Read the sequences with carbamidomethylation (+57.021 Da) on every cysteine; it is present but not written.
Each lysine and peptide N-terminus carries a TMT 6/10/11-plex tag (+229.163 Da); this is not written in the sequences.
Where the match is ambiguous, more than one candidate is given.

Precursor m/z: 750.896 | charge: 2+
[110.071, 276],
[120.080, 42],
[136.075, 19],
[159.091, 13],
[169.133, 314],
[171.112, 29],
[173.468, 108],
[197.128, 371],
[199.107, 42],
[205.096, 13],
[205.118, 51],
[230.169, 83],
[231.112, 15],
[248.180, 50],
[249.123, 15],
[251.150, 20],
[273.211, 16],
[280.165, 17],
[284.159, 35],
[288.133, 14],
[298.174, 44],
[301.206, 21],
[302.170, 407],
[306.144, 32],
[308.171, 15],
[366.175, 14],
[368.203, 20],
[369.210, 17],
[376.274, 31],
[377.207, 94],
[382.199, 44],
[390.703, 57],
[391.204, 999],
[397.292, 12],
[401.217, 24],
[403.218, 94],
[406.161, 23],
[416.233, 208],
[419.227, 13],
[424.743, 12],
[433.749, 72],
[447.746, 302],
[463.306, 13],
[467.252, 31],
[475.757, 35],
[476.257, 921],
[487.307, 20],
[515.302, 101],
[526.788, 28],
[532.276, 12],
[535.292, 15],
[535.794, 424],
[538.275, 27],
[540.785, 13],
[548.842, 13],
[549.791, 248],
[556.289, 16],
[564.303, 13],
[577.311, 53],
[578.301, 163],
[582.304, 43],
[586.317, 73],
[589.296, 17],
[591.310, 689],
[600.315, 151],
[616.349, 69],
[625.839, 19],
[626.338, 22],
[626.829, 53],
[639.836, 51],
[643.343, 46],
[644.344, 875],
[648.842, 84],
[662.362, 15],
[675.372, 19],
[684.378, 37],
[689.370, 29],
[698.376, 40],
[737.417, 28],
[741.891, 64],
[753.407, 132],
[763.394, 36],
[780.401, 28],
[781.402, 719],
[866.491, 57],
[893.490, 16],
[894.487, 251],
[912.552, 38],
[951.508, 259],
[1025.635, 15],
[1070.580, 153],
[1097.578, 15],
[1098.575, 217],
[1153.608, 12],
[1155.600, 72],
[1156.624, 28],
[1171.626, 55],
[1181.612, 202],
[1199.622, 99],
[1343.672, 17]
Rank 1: ADVEHLGFTPVS (confidence 99%)
PTMs: only the fixed ones | Molecular formula: C65[13C]4H106N15[15N]O21 | Calculated monoisotopic mass: 1499.7823 Da | Backbone bonds with an ion: 11 of 11 | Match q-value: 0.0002 | Protein: Pyruvate kinase (CTHT_0017880, G0S2N6) | Position in protein: 517-528 | Organism: Chaetomium thermophilum | Measured neutral mass: 1499.777 Da | Stretches of unproven order: none
Explained peaks:
476.257  b7²⁺
644.344  b4
781.402  b5
591.310  b9-H2O²⁺
302.170  y3
197.128  internal-PV
169.133  internal-PV-CO
447.746  b6²⁺
110.071  Imm-H
951.508  b7
894.487  b6
549.791  b8²⁺
1098.575  b8
416.233  b2
1181.612  b9-H2O
1070.580  a8
600.315  b9²⁺
753.407  a5
515.302  b3
1199.622  b9
403.218  y4
648.842  b10²⁺
230.169  tag ion
616.349  a4
741.891  precursor-H2O²⁺
866.491  a6
1171.626  a9
639.836  b10-H2O²⁺
205.118  y2
298.174  internal-TPV
199.107  internal-TP
120.080  Imm-F
698.376  b11²⁺
763.394  b5-H2O
284.159  y3-H2O
306.144  internal-GFT
467.252  b7-H2O²⁺
689.370  b11-H2O²⁺
171.112  internal-LG
626.338  b4-H2O
301.206  b1
251.150  internal-HL
487.307  a3
280.165  internal-TPV-H2O
589.296  y6-H2O
273.211  a1
231.112  internal-FT-H2O
249.123  internal-FT
308.171  internal-HLG
288.133  internal-GFT-H2O
366.175  internal-VEH
419.227  internal-LGFT
540.785  b8-H2O²⁺
205.096  internal-GF
532.276  y5-H2O

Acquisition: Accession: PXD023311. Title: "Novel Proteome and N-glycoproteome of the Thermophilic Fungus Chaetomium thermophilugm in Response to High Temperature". The sample under study is from Thermochaetoides thermophila. Sample details: strain: CGMCC 3.17990; material: mycelium; medium: CCM medium; time: 3 days growth; temperature: 30, 50 and 55 °C mixed in one TMT set; fraction: 10. Digestion protease: trypsin. Instrument used: Q Exactive Plus. Fragmentation used: HCD.